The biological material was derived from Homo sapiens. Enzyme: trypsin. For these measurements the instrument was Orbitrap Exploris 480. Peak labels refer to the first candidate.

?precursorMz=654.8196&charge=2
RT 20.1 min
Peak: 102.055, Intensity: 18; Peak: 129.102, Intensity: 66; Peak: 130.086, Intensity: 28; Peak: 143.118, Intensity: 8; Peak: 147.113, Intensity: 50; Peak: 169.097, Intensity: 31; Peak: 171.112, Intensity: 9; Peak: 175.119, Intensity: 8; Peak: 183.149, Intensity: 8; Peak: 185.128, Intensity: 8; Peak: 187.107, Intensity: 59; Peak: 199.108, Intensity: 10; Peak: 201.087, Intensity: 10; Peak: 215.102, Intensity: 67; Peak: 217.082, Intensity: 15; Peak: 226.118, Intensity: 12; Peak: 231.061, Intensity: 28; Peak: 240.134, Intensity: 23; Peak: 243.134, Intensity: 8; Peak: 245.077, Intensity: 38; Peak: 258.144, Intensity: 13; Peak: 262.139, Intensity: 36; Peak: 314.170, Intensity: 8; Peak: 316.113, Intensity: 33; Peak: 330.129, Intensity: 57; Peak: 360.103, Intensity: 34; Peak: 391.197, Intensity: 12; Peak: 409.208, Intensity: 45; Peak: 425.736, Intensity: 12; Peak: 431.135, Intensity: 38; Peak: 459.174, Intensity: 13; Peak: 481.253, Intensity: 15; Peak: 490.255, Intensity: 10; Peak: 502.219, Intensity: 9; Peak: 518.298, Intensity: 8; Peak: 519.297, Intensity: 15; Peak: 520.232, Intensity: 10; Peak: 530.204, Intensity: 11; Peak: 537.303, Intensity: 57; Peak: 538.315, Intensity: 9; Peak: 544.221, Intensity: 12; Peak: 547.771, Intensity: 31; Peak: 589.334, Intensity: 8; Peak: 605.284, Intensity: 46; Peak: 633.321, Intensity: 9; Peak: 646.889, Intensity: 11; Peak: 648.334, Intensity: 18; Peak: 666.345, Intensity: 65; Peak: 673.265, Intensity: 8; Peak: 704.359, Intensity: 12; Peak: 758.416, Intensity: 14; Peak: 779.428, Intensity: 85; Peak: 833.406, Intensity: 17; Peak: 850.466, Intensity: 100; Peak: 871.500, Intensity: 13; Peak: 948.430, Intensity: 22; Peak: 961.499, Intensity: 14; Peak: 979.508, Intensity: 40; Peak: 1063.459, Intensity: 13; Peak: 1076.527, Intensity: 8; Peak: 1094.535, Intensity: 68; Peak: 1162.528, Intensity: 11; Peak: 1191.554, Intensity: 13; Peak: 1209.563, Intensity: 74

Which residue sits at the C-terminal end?
Lysine, i.e. K.

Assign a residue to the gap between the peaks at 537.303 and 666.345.
Here the gap is 129.042, a match for glutamate (E) with its residue mass of 129.043.

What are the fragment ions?
147.113 is y_1 +K, 262.139 is y_2 +D, 409.208 is y_3 +F, 537.303 is y_4 +K, 666.345 is y_5 +E, 779.428 is y_6 +L, 850.466 is y_7 +A, 425.736 is y_7++, 979.508 is y_8 +E, 490.255 is y_8++, 1094.535 is y_9 +D, 547.771 is y_9++, 1209.563 is y_10 +D, 605.284 is y_10++, 215.102 is b_2 +VD, 330.129 is b_3 +D, 459.174 is b_4 +E, 530.204 is b_5 +A, 1162.528 is b_10, 129.102 is y_1-H2O, 130.086 is y_1-NH3, 391.197 is y_3-H2O, 519.297 is y_4-H2O, 648.334 is y_5-H2O, 961.499 is y_8-H2O, 481.253 is y_8-H2O++, 1076.527 is y_9-H2O, 1191.554 is y_10-H2O, 187.107 is a_2, 185.128 is internal AL, 201.087 is internal EA, 217.082 is internal DE-CO, 231.061 is internal DD, 240.134 is internal EK-H2O, 243.134 is internal LE, 245.077 is internal DE, 258.144 is internal EK, 314.170 is internal EAL, 316.113 is internal DEA, 360.103 is internal DDE, 518.298 is internal LEKF, 102.055 is imm. E

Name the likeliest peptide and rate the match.
VDDEALEKFDK (0.99)